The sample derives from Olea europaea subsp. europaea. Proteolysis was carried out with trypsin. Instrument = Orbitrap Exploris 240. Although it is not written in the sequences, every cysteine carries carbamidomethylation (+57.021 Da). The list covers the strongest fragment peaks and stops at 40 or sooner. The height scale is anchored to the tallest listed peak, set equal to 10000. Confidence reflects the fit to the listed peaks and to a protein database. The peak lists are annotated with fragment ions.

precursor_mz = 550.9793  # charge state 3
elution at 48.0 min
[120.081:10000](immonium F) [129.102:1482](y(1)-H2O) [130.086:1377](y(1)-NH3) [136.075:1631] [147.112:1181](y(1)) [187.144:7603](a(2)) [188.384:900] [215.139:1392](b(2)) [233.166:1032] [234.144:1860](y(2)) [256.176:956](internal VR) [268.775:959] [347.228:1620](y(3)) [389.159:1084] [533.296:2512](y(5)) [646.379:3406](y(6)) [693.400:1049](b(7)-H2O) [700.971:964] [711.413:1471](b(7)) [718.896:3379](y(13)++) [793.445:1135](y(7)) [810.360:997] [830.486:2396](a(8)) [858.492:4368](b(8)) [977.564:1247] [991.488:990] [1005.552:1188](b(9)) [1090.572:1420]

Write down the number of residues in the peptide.
15 residues in total.

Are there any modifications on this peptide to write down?
No.

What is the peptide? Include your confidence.
TLVRPGSFFLADLSK
Conf.: 99%
Other candidates: none in contention

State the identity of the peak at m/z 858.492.
The ion b(8) accounts for m/z 858.492: the first 8 residues (TLVRPGSF), charge 1+.

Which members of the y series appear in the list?
y1, y2, y3, y5, y6, y7 and y13.

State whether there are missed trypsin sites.
Zero.

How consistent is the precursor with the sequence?
The error is +1.2 ppm relative to the theoretical m/z of 550.9786.